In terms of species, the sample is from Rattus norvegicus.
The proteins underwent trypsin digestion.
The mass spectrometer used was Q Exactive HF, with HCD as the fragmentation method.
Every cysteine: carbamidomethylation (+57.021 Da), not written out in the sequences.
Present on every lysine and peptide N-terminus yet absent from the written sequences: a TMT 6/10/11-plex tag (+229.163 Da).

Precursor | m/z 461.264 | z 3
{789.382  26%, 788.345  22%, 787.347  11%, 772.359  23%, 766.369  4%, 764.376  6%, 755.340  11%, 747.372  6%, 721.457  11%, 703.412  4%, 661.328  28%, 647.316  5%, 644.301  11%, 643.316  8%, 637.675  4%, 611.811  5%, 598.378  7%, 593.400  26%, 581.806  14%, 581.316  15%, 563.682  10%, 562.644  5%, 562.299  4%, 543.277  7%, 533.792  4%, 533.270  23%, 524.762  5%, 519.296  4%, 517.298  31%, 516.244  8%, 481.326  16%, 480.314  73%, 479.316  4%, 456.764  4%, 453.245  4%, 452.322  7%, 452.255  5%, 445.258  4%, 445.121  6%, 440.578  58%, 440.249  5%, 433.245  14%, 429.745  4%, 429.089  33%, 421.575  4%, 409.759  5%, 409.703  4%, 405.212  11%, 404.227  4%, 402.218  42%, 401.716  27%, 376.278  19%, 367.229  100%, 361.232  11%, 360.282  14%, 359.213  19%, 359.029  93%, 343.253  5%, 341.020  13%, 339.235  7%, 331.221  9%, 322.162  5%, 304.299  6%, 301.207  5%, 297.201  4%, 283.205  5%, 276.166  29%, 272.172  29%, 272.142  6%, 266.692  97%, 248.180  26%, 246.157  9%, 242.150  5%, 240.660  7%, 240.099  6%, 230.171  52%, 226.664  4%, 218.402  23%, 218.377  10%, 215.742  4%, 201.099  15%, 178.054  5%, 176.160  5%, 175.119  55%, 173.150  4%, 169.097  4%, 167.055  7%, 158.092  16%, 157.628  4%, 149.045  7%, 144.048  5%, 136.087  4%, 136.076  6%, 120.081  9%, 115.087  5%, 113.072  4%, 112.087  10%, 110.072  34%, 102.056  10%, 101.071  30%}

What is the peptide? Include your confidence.
HILQQQETR
Probability correct: 0.99

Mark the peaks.
367.229 -> b1; 480.314 -> b2; 175.119 -> y1; 230.171 -> cleaved tag; 110.072 -> H immonium; 101.071 -> Q immonium; 276.166 -> y2; 661.328 -> y5; 593.400 -> b3; 789.382 -> y6; 772.359 -> y6-17; 533.270 -> y4; 158.092 -> y1-17; 721.457 -> b4; 644.301 -> y5-17; 405.212 -> y3; 361.232 -> b4^2; 112.087 -> R-17 immonium; 102.056 -> E immonium; 643.316 -> y5-18; 516.244 -> y4-17; 339.235 -> a1; 452.322 -> a2; 240.660 -> b2^2; 322.162 -> y5-18^2; 297.201 -> b3^2

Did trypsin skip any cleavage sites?
None.

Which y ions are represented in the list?
y1, y2, y3, y4, y5 and y6.

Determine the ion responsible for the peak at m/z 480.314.
The annotation at m/z 480.314 is b2, which stands for the first 2 residues (HI), charge 1+.

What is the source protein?
Helicase with zinc finger (Helz, A0A8I6AMR5), residues 701 to 709 (not unique: other genes encoding it, 1).